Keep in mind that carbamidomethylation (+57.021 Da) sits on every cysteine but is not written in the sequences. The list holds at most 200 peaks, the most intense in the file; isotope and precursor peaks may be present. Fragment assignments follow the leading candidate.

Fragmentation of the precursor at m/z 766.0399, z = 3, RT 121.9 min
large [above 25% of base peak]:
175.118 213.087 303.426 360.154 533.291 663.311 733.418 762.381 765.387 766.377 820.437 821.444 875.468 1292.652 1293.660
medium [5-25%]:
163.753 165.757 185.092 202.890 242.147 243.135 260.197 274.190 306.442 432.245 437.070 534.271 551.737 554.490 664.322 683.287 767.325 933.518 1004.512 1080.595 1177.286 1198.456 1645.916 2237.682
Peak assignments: y2 at 260.197, int(PDF) at 360.154, y4 at 432.245, y5 at 533.291, y7 at 733.418, y8 at 820.437, y8+i at 821.444, y9 at 933.518, y10 at 1080.595, y12 at 1292.652, y12+i at 1293.660
Peptide candidates:
1. MDATSANVDVPDFLSSLTGDIK - fairly confident, 90%
PTMs: none
Bond coverage: 8 of 21
Observed mass: 2295.098 Da
Residues the ladder does not order: M1-V10, P11-D12, S16-L17, G19-D20, I21-K22

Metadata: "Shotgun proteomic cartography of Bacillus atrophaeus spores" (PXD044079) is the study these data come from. Material from Bacillus atrophaeus ATCC 9372 was analysed. Sample conditions: strain: ATCC 9372; material: spores; extract: SDS-PAGE single band, trypsin digest. Proteins were digested with trypsin. MS used: Q Exactive HF.